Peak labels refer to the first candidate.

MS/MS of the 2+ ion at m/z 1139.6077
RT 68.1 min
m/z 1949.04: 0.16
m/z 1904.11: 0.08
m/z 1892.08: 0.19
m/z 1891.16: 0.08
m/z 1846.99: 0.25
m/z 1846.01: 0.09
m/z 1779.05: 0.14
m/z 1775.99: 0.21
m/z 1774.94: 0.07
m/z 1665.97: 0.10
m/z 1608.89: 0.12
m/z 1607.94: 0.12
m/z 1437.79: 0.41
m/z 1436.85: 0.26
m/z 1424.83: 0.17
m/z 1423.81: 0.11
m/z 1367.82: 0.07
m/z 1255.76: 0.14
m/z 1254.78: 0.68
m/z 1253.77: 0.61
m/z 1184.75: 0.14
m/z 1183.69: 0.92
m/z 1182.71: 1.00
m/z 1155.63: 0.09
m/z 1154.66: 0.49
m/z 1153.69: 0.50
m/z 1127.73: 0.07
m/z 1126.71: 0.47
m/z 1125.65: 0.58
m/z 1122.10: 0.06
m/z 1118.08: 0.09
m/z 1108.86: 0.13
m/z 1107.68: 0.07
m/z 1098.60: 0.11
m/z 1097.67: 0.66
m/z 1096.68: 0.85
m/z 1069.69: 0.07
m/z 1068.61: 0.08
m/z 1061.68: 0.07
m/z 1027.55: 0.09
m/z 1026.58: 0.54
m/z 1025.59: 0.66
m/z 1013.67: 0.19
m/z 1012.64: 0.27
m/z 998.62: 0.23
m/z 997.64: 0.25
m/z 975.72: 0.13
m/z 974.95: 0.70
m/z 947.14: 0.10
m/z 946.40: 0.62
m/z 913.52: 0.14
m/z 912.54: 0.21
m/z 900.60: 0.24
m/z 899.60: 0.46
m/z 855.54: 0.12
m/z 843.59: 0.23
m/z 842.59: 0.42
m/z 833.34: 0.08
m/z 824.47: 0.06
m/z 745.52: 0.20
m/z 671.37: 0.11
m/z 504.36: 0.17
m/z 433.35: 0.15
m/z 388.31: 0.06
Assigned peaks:
y2 +GK[TMT6plex]: 433.35
y3 +A: 504.36
y6 +P[Oxidation]GA: 745.52
y7 +P: 842.59
y8 +G: 899.60
y9 +P[Oxidation]: 1012.64
y10 +P[Oxidation]: 1125.65
y11 +G: 1182.71
y12 +A: 1253.77
y14 +GI: 1423.81
y16 +PS: 1607.94
y17++ +G: 833.34
y19 +P[Oxidation]P[Oxidation]: 1891.16
y19++: 946.40
y20++ +G: 974.95
b2 +[TMT6plex]-TG: 388.31
b5 +P[Oxidation]P[Oxidation]G: 671.37
b7 +PS: 855.54
b8 +G: 912.54
b9 +I: 1025.59
b10 +A: 1096.68
b11 +G: 1153.69
b14 +P[Oxidation]P[Oxidation]G: 1436.85
b18: 1774.94
b19 +A: 1846.01
y10-H2O: 1107.68
a9: 997.64
a10: 1068.61
y7 isotope: 843.59
y8 isotope: 900.60
b8 isotope: 913.52
y9 isotope: 1013.67
b9 isotope: 1026.58
b10 isotope: 1097.67
y10 isotope: 1126.71
y11 isotope: 1183.69
y16 isotope: 1608.89
Putative peptide: [TMT6plex]-TGP[Oxidation]P[Oxidation]GPSGIAGP[Oxidation]P[Oxidation]GPP[Oxidation]GAAGK[TMT6plex]
Confidence: leaning, 65%
Neutral mass: 2277.201 Da

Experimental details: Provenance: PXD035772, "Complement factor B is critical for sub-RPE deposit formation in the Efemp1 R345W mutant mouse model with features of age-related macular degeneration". The sample originates from Mus musculus. Proteins were subjected to digestion with trypsin. Which instrument and fragmentation? Orbitrap Fusion Lumos and CID. Expect fragment mass errors of up to 0.5 m/z.